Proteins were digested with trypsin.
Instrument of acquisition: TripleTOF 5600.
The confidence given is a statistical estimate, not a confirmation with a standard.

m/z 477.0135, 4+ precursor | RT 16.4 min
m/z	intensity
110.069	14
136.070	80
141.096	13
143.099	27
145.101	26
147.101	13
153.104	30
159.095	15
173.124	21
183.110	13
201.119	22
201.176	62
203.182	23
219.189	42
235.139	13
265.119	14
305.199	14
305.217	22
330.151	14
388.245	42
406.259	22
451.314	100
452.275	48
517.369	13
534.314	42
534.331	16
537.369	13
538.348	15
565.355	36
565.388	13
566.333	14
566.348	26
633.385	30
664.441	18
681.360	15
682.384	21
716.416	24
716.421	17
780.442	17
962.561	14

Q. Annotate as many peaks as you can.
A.
y1 +K[+304.2054]: 451.314
y2 +D: 566.348
y3 +N[+0.9840]: 681.360
y4 +V: 780.442
b1 +[+304.2054]-T: 406.259
b2 +Q: 534.314
b3 +V: 633.385
b6 +TVE: 962.561
b4-H2O: 716.421

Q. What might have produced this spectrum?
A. [+304.2054]-TQVTVEYVN[+0.9840]DK[+304.2054], 98%

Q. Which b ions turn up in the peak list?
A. b1, b2, b3 and b6.

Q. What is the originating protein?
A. S-adenosylmethionine synthase (Ahy_A01g000520, A0A445EKE3), residues 172 to 182.

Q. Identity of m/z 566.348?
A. m/z 566.348 corresponds to y2, i.e. the last 2 residues (DK), charge 1+.